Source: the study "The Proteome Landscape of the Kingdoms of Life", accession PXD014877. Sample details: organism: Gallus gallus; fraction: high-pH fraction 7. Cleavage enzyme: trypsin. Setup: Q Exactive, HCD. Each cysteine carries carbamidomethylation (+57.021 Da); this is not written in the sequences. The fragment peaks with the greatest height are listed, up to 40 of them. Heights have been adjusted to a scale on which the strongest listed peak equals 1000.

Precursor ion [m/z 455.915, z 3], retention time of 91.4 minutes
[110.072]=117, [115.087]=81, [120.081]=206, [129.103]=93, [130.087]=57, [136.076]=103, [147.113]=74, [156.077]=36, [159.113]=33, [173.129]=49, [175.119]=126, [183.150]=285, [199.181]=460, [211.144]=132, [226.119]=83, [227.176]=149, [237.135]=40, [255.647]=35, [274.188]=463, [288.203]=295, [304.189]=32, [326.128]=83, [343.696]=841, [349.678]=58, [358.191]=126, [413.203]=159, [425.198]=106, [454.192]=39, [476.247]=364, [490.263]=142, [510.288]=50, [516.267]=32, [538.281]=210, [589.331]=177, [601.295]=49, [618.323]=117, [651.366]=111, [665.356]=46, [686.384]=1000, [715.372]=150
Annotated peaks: 175.119 [y1 +R], 288.203 [y2 +L], 490.263 [y4 +SD], 618.323 [y5 +Q], 715.372 [y6 +P], 358.191 [y6^2], 326.128 [b3 +MGH], 425.198 [b4 +V], 538.281 [b5 +L], 651.366 [b6 +I], 601.295 [y5-NH3], 349.678 [y6-NH3^2], 510.288 [a5], 110.072 [immonium H]
Peptide matches:
#1 MGHVLIPQSDLR, very strong, 99%
Mods: none
Molecular formula: C59H100N18O17S
Monoisotopic mass: 1364.7235 Da
Termini: one end was not made by the enzyme